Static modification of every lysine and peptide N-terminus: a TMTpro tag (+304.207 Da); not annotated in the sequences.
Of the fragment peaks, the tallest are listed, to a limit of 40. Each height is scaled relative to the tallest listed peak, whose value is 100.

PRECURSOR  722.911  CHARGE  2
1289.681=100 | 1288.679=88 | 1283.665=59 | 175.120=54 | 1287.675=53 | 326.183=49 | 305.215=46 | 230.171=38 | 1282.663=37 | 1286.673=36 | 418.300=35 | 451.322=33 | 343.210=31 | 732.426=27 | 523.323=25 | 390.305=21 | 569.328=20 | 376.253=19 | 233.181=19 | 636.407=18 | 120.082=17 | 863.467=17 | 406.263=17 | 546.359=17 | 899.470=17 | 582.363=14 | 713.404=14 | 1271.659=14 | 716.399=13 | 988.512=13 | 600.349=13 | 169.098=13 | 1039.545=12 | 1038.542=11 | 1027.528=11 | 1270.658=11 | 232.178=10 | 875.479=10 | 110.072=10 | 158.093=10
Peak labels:
y_1: 451.322
y_2: 582.363
y_3: 713.404
y_5: 899.470
y_6: 1027.528
b_1: 418.300
b_2: 546.359
b_4: 732.426
b_5: 863.467
a_1: 390.305
tag ion: 305.215
Candidates: {"LQGEMMK": "probable, 90%"}
Formula: C50[13C]14H111N11[15N]4O17S2 | Matched intensity: 23% | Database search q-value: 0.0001 | From protein: Vesicle-associated membrane protein-associated protein A (Vapa, Q9WV55) | Observed mass: 1443.807 Da | Order taken from the database: G3-E4
Further peaks fit a co-eluting peptide: TYFQGSLPAR, charge 2, m/z 722.40; its peaks: y_1 175.120, y_3 343.210, b_2 569.328, y_6 600.349, b_3 716.399, y_8 875.479, b_6 988.512, y_9 1038.542

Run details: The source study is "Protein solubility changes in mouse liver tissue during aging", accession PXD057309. Source species: Mus musculus. Sample details: run type: fraction series; material: liver; fraction: 48. Cleaved with trypsin. How were the spectra acquired? On Orbitrap Exploris 480, using HCD.